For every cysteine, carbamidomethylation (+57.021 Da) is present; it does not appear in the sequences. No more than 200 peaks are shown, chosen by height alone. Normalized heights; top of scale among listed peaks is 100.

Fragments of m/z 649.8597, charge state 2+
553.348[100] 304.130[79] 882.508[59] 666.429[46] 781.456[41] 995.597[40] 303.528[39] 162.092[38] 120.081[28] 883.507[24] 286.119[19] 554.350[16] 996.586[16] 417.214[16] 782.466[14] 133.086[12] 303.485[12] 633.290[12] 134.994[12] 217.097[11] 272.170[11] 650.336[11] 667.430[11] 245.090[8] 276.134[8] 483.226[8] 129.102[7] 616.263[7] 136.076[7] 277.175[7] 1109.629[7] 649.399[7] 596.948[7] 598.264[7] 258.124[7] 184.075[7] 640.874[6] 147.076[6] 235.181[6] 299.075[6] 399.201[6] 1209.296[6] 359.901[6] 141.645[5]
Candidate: [Acetyl]-FNLTDIPLAPR
Confidence: probable, 85%
Elemental formula: C60H95N15O17; Monoisotopic mass: 1297.7030 Da; Explained intensity: 73%; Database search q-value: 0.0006; Source protein: Chaperone protein DnaK (dnaK, A0ABT6TL40); Position in protein: 428-438; Measured neutral mass: 1297.705 Da
Peak assignments: y2 at 272.170, y5 at 553.348, y5^2 at 277.175, y6 at 666.429, y7 at 781.456, y8 at 882.508, y9 at 995.597, y10 at 1109.629, b2 at 304.130, b3 at 417.214, b5 at 633.290, b2-H2O at 286.119, b3-H2O at 399.201, b5-NH3 at 616.263, a1 at 162.092, a2 at 276.134, immonium F at 120.081, y5 isotope at 554.350, y6 isotope at 667.430, y7 isotope at 782.466, y8 isotope at 883.507

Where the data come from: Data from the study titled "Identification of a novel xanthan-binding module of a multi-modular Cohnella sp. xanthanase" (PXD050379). Sample organism: Cohnella sp. The protease used was trypsin. Acquisition: HCD on Q Exactive HF.